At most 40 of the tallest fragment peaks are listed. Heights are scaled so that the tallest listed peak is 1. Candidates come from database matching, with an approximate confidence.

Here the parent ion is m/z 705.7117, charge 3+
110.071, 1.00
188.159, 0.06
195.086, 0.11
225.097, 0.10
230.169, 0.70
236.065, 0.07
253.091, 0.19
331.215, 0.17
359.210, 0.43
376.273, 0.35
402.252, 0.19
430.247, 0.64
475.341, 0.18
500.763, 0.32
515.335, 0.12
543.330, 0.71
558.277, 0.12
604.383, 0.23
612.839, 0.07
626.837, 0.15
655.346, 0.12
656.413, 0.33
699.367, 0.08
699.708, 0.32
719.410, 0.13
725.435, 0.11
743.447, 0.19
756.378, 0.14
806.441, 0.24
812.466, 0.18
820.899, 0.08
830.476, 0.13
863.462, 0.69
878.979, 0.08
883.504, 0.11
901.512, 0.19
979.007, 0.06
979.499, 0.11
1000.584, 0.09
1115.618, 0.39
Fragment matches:
- 110.071: imm H
- 543.330: b3+
- 230.169: intact tag
- 863.462: y6+
- 430.247: b2+
- 359.210: b1+
- 1115.618: b9+
- 376.273: y1+
- 656.413: b4+
- 500.763: y7++
- 699.708: p-H2O+++
- 806.441: y5+
- 604.383: y3+
- 253.091: internal DH
- 901.512: b7+
- 402.252: a2+
- 743.447: b5+
- 812.466: b6-H2O+
- 475.341: y2+
- 331.215: a1+
- 626.837: b10++
- 756.378: b13++
- 830.476: b6+
- 719.410: y4+
- 558.277: y8++
- 655.346: b11++
- 515.335: a3+
- 195.086: internal HG
- 883.504: b7-H2O+
- 725.435: b5-H2O+
- 225.097: internal DH-CO
- 1000.584: b8+
- 820.899: b14++
Best candidate: (tmt)-EALLSSAVDHGSDEVK(tmt)
Confidence in the match: 99%
Close rivals: n/a
Formula: C85[13C]8H153N21[15N]2O32
Theoretical neutral mass: 2114.1261 Da
Precursor mass error: -6.1 ppm
Observed mass: 2114.113 Da
Order taken from the database: none

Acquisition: The study's record names Mus musculus and Rattus norvegicus. The proteins underwent trypsin digestion. Spectra were acquired on Q Exactive HF.